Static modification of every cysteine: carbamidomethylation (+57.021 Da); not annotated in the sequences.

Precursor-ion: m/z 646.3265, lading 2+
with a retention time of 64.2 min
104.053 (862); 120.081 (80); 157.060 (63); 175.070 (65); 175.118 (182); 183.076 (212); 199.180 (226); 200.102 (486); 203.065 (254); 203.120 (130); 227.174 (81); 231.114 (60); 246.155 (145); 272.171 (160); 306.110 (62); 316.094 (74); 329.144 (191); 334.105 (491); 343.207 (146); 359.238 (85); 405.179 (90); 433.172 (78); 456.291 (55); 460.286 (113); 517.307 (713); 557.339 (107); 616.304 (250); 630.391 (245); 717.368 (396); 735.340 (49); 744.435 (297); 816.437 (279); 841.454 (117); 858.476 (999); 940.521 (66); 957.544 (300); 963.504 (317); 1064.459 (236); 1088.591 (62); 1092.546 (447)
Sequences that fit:
#1 AQEFVCTLAPR - confident, 99%
PTMs: only the fixed ones | Precursor mass error: -0.5 ppm | Bonds covered: 9 of 10 | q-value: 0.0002 | Protein: Acyl-[acyl-carrier-protein] desaturase (AXG93_4548s1100, A0A176W9S2) | Position in protein: 398-408 | Organism: Marchantia polymorpha | Neutral mass: 1290.638 Da | Order taken from the database: A1-Q2
Annotated peaks: y1 175.118 | y2 272.171 | y3 343.207 | y4 456.291 | y5 557.339 | y6 717.368 | y7 816.437 | y8 963.504 | y9 1092.546 | b2 200.102 | b3 329.144 | b2-NH3 183.076 | F immonium 120.081
Apparently also in the isolation window: SDMVNNLGTIAR/2 at m/z 645.83, with b2 203.065 | y2 246.155 | b3 334.105 | y3 359.238 | b4 433.172 | y4 460.286 | y5 517.307 | y6 630.391 | y7 744.435 | y8 858.476 | y9 957.544

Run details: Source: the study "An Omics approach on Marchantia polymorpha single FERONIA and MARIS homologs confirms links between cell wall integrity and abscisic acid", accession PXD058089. Derived from Marchantia polymorpha. The protease used was trypsin. The mass spectrometer used was Q Exactive Plus, with HCD as the fragmentation method.